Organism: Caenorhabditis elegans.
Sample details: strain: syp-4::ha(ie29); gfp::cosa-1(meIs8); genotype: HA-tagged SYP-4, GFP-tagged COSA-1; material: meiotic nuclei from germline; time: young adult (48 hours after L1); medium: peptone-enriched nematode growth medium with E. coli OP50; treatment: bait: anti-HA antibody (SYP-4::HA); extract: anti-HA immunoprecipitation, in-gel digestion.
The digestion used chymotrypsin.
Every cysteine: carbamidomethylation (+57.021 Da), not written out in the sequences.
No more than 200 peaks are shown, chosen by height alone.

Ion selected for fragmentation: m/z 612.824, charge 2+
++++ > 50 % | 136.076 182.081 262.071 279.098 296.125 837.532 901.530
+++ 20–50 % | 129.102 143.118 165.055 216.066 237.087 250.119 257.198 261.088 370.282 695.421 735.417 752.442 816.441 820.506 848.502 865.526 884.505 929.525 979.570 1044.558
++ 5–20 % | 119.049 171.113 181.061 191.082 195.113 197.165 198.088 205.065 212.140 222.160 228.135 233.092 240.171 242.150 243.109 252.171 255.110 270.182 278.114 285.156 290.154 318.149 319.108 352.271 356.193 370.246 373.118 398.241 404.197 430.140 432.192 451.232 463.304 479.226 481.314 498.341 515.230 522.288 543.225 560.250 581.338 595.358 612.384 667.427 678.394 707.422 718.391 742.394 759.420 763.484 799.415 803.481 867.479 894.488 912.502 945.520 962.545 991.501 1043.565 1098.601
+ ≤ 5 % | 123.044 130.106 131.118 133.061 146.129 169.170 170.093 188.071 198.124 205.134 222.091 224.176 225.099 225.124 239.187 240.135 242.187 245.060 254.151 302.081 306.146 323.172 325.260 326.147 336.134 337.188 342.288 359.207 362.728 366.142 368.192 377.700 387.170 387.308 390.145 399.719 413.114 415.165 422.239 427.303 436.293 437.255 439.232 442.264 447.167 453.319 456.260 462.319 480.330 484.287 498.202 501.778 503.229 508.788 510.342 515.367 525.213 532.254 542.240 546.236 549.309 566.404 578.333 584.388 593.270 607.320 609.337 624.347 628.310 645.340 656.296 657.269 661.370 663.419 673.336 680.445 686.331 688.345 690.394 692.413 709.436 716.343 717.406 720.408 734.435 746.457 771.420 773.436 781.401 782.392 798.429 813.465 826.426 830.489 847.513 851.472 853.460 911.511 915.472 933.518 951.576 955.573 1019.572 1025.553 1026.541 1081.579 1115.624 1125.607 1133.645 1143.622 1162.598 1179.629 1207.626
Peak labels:
m/z 136.076: immonium Y
m/z 182.081: y1
m/z 239.187: b2-18
m/z 240.171: b2-17
m/z 257.198: b2
m/z 278.114: y2-18
m/z 279.098: y2-17
m/z 285.156: int(GIN)
m/z 296.125: y2
m/z 318.149: int(M[+15.9949]GI)
m/z 319.108: int(NM[+15.9949]G)
m/z 342.288: a3
m/z 352.271: b3-18
m/z 356.193: int(LQN)
m/z 370.246: int(KLQ)
m/z 370.282: b3
m/z 390.145: int(QNM[+15.9949])
m/z 399.719: b7-18^2
m/z 432.192: int(NM[+15.9949]GI)
m/z 447.167: int(QNM[+15.9949]G)
m/z 456.260: b8-18^2
m/z 480.330: b4-18
m/z 481.314: b4-17
m/z 484.287: int(KLQN)
m/z 498.341: b4
m/z 503.229: int(LQNM[+15.9949])
m/z 522.288: b9^2
m/z 595.358: b5-17
m/z 695.421: b6-64
m/z 742.394: b6-17
m/z 752.442: b7-64
m/z 759.420: b6
m/z 798.429: b7-18
m/z 799.415: b7-17
m/z 816.441: b7
m/z 865.526: b8-64
m/z 901.530: a8
m/z 911.511: b8-18
m/z 912.502: b8-17
m/z 929.525: b8
m/z 979.570: b9-64
m/z 1025.553: b9-18
m/z 1026.541: b9-17
m/z 1043.565: b9
Suggested sequence: KKLQNM[+15.9949]GINY [very strong]
Chemical formula: C53H89N15O16S | Theoretical neutral mass: 1223.6332 Da | Intensity explained: 44% | Cleavages seen: 7 of 9 | Neutral mass: 1223.633 Da | Order not shown by the fragments: N5-M6